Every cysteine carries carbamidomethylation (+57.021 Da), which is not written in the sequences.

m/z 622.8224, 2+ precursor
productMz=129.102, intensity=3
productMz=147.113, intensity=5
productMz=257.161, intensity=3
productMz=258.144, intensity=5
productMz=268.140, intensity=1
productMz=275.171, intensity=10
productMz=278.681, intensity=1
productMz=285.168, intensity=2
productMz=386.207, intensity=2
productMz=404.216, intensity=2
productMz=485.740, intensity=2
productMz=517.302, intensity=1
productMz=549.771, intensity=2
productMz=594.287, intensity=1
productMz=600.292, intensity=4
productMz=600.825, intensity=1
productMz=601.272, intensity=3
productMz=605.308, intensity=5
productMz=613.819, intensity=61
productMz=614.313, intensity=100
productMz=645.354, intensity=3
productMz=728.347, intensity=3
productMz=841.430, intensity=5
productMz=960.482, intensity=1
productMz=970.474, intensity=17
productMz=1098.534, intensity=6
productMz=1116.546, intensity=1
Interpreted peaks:
147.113  y(1)
275.171  y(2)
404.216  y(3)
517.302  y(4)
645.354  y(5)
960.482  y(7)
285.168  b(2)
600.292  b(4)
728.347  b(5)
841.430  b(6)
970.474  b(7)
485.740  b(7) 2+
1098.534  b(8)
549.771  b(8) 2+
129.102  y(1)-H2O
257.161  y(2)-H2O
258.144  y(2)-NH3
386.207  y(3)-H2O
268.140  b(2)-NH3
613.819  p-H2O 2+
614.313  p-NH3 2+
Rank 1: QRWEQLEQK (high, 99%)
PTMs: none; Chemical formula: C54H85N17O17; Mass error: -0.6 ppm; Share of listed intensity explained: 95%; Bond coverage: 6 of 8; Residues whose order the peaks leave open: Q1-R2, W3-E4

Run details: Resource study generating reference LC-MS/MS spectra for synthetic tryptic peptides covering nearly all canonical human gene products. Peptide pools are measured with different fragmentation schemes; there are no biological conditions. Conditions of this sample: run type: standard. Acquired with HCD fragmentation. These are synthetic peptides, not a digest.